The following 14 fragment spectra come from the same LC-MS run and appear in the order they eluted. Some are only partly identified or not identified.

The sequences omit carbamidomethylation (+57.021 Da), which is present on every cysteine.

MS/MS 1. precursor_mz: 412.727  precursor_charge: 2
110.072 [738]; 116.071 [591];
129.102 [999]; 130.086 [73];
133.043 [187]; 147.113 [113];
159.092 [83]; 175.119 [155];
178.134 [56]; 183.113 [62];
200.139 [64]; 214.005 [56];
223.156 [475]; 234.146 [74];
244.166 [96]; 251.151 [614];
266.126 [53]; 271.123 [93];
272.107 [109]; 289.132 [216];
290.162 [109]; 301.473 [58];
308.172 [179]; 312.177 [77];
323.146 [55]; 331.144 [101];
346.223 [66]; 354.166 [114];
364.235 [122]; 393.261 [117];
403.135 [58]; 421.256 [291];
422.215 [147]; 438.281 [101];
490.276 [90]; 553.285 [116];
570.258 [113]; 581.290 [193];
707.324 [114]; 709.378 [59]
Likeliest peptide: HLGLCKP (95%)
Elemental formula: C36H61N11O9S
Explained intensity: 55%
Marked peaks: y1 (116.071), y2 (244.166), b2 (251.151), b3 (308.172), b4 (421.256), b5 (581.290), b6 (709.378), b3-H2O (290.162), a2 (223.156), a4 (393.261), internal CK (289.132), internal GLC (331.144), immonium H (110.072), immonium C(cam) (133.043)

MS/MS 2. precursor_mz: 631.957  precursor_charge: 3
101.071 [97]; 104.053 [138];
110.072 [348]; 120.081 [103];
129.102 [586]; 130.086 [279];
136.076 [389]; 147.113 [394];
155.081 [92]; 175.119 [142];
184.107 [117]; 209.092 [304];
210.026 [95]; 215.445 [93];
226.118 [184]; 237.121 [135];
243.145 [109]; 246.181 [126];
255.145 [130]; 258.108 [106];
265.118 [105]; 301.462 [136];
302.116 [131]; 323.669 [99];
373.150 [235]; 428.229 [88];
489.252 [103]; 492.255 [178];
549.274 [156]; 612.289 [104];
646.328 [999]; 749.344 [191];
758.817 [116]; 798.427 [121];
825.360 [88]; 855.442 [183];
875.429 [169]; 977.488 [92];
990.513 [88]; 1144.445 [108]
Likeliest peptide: NKEDQYDHLDAADMVK as its M+2 isotope (90%)
Elemental formula: C79H122N22O30S
Explained intensity: 43%
Marked peaks: y1 (147.113), y2 (246.181), y4 (492.255), y7 (749.344), y14++ (825.360), b2 (243.145), y1-H2O (129.102), y1-NH3 (130.086), b2-NH3 (226.118), internal DAA (258.108), immonium Q (101.071), immonium M (104.053), immonium H (110.072), immonium Y (136.076)

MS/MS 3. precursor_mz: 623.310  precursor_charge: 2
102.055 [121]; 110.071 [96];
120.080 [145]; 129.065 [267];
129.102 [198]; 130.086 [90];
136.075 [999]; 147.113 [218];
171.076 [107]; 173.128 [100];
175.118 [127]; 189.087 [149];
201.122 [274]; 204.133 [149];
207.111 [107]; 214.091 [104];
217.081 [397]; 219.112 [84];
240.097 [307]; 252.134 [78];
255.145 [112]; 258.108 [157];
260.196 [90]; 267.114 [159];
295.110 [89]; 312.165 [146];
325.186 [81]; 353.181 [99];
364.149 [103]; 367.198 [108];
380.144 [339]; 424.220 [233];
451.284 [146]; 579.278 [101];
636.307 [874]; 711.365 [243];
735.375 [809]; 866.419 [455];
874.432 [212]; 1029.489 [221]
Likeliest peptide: EQIYSSLGYGK as its M+1 isotope (99%)
Elemental formula: C56H85N13O19
Explained intensity: 35%
Marked peaks: y1 (147.113), y2 (204.133), y3 (367.198), y4 (424.220), y7 (711.365), y8 (874.432), b2 (258.108), y1-H2O (129.102), y1-NH3 (130.086), b2-H2O (240.097), b3-H2O (353.181), a1 (102.055), immonium Y (136.075)

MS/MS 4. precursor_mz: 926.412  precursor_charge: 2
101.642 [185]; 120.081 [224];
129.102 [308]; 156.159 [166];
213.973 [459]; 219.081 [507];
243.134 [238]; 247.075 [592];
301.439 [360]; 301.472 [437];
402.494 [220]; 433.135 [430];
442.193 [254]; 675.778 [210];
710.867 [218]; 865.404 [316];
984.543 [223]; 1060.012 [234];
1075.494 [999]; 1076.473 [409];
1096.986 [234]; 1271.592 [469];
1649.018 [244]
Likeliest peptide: DMADFPVPTQDVTGDDK as its M+1 isotope (90%)
Elemental formula: C78H119N19O31S
Explained intensity: 48%
Marked peaks: y10 (1075.494), y12 (1271.592), b2 (247.075), b4 (433.135), y1-H2O (129.102), a2 (219.081), internal PTQD (442.193), immonium F (120.081)

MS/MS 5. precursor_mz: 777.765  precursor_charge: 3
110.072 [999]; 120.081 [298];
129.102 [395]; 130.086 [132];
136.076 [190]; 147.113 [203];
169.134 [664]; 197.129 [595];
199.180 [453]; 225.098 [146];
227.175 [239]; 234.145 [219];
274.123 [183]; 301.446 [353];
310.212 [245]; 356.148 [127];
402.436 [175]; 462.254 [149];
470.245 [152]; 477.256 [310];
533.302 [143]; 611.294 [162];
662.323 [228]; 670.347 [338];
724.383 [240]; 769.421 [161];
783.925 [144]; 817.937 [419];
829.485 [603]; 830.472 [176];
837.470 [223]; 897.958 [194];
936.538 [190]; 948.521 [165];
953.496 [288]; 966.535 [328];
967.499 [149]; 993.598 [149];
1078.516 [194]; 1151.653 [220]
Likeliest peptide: LLPVICPEETLVHPSAQIVSK as its M+1 isotope (90%)
Elemental formula: C105H176N26O31S
Explained intensity: 46%
Marked peaks: y1 (147.113), y2 (234.145), y8 (829.485), y9 (966.535), y10++ (533.302), y14++ (769.421), y15++ (817.937), y16++ (897.958), b2 (227.175), y1-H2O (129.102), y1-NH3 (130.086), y9-H2O (948.521), a2 (199.180), internal LPV (310.212), internal PVIC (470.245), immonium H (110.072)

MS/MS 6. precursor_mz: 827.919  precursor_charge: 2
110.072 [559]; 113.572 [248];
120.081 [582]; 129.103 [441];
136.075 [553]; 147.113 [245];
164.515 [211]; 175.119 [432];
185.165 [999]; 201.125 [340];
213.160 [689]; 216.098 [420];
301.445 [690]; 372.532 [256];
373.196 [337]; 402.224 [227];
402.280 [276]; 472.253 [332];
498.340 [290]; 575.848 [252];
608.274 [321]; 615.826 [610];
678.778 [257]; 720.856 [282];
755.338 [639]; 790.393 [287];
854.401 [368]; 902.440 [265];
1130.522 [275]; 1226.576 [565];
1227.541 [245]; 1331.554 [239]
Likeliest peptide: IVNTPFQVFMNSEK as its M+1 isotope (90%)
Elemental formula: C75H116N18O22S
Explained intensity: 41%
Marked peaks: y1 (147.113), y5 (608.274), y6 (755.338), y7 (854.401), y10 (1226.576), b2 (213.160), y1-H2O (129.103), a2 (185.165), internal PFQV (472.253), immonium F (120.081)

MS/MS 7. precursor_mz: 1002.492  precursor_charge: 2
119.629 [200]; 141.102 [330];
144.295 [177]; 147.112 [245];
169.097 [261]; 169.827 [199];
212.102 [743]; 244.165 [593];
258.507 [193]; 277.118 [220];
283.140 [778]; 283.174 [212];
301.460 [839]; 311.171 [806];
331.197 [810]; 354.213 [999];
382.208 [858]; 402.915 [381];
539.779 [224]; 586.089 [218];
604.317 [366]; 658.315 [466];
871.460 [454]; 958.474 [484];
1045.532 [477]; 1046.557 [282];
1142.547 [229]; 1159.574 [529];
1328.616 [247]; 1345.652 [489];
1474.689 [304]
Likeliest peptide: APNVFEWNSSGPLCISPK as its M+1 isotope (99%)
Elemental formula: C90H135N23O27S
Explained intensity: 75%
Protein match: CD93 (CD93, M5DFC0)
Marked peaks: y1 (147.112), y2 (244.165), y3 (331.197), y5 (604.317), y8 (871.460), y10 (1045.532), y11 (1159.574), y12 (1345.652), y13 (1474.689), b2 (169.097), b3 (283.140), b4 (382.208), b6 (658.315), y11-NH3 (1142.547), y12-NH3 (1328.616), a2 (141.102), a4 (354.213), internal PN (212.102), internal FE (277.118), internal PNV (311.171)

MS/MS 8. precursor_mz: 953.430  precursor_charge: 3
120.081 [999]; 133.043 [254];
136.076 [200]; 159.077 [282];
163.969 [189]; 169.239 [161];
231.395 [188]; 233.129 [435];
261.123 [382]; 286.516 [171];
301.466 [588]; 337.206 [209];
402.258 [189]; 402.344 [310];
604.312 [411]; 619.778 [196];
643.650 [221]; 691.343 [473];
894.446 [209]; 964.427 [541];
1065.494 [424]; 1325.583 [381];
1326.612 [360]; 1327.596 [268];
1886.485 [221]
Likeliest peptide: YAQDFGLVEEACFPYTGTDSPCTVK as its M+3 isotope (90%)
Elemental formula: C126H183N29O43S2
Explained intensity: 60%
Marked peaks: y5 (604.312), y6 (691.343), y9 (964.427), y10 (1065.494), y12 (1325.583), b8 (894.446), internal TG (159.077), internal PY-CO (233.129), internal PY (261.123), immonium F (120.081), immonium C(cam) (133.043), immonium Y (136.076)

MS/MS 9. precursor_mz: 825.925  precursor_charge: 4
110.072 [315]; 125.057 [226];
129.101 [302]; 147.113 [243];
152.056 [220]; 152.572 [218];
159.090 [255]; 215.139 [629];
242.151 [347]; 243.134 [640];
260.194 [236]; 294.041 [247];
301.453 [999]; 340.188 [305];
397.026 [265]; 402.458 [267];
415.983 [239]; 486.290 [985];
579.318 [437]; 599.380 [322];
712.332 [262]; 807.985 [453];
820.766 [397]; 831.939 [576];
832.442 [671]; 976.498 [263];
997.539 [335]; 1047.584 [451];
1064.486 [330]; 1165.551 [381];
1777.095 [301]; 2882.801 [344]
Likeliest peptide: IELQPSHSAMALVEEPPKVEDPWDLPELK as its M+3 isotope (90%)
Elemental formula: C149H233N35O47S
Explained intensity: 50%
Marked peaks: y1 (147.113), y2 (260.194), y4 (486.290), y5 (599.380), y8 (997.539), y14++ (831.939), b2 (243.134), b11 (1165.551), y1-H2O (129.101), a2 (215.139), internal LPE (340.188), immonium H (110.072), immonium W (159.090), y14++ isotope (832.442)

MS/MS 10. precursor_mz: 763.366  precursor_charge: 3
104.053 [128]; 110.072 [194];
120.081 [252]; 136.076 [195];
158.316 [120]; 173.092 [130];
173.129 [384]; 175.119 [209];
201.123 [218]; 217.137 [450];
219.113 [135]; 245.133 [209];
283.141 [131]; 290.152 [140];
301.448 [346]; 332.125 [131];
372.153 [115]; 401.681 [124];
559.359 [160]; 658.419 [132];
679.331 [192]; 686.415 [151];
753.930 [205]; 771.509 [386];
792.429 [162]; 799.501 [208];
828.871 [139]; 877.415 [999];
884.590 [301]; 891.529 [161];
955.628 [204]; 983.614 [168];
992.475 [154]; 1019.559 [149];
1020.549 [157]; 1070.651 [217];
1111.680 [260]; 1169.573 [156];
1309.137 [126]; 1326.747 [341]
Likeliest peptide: MLFAAPPSSTYEEALGYFHR as its M+1 isotope (90%)
Elemental formula: C106H151N25O30S
Explained intensity: 39%
Marked peaks: y1 (175.119), y5 (679.331), y6 (792.429), y8 (992.475), y14++ (828.871), y15++ (877.415), b2 (245.133), a2 (217.137), internal FAA (290.152), immonium M (104.053), immonium H (110.072), immonium F (120.081), immonium Y (136.076)

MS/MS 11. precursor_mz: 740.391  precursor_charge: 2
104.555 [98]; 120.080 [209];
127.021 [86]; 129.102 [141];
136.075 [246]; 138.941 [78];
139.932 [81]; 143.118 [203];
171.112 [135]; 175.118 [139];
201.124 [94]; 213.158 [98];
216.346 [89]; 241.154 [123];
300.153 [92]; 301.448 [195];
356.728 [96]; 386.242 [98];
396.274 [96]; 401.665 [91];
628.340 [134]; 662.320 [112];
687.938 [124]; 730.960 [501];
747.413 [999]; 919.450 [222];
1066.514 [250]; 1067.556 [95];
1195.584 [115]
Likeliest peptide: LGLEFGDPAGSLFR as its M+1 isotope (90%)
Elemental formula: C68H103N17O20
Explained intensity: 49%
Marked peaks: y1 (175.118), y7 (747.413), y9 (919.450), y10 (1066.514), y11 (1195.584), b2 (171.112), a2 (143.118), internal SL (201.124), internal GLE (300.153), immonium F (120.080)

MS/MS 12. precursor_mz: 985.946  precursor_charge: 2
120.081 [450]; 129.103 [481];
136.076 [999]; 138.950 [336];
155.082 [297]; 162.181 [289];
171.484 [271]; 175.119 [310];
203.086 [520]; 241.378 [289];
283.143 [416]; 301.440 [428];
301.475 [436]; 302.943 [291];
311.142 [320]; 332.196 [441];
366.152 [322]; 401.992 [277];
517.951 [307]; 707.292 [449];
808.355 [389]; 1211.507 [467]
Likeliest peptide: AMYFFVQQFTDMEQGK as its M+1 isotope (80%)
Marked peaks: y3 (332.196), y6 (707.292), y7 (808.355), b2 (203.086), b3 (366.152), y1-H2O (129.103), internal YF-CO (283.143), internal YF (311.142), immonium F (120.081), immonium Y (136.076)

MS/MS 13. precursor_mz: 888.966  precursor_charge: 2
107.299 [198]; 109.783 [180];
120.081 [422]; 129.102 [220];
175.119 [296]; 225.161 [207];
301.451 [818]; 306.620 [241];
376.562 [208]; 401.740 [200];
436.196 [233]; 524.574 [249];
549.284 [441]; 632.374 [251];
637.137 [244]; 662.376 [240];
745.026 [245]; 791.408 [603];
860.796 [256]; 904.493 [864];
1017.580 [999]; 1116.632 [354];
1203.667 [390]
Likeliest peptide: GLGTDESVLIEILCTR as its M+1 isotope (99%)
Elemental formula: C75H130N20O27S
Explained intensity: 53%
Marked peaks: y1 (175.119), y3 (436.196), y4 (549.284), y5 (662.376), y6 (791.408), y7 (904.493), y8 (1017.580), y9 (1116.632), y10 (1203.667)

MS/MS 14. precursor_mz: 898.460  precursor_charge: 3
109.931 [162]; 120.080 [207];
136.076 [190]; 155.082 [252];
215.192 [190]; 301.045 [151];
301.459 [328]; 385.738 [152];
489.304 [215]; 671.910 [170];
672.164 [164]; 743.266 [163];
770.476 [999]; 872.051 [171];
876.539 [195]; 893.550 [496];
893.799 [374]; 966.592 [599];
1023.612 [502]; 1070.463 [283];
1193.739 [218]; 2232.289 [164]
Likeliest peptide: IVGYFASGCDPSIMGIGPVPAITGALK as its M+2 isotope (60%)
Marked peaks: y5 (489.304), y8 (770.476), y8++ (385.738), y10 (966.592), y11 (1023.612), y13 (1193.739), b10 (1070.463), internal GP (155.082), immonium F (120.080), immonium Y (136.076)

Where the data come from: The sample was sourced from Sus scrofa domesticus. enzyme=trypsin. These are HCD spectra acquired on Q Exactive HF.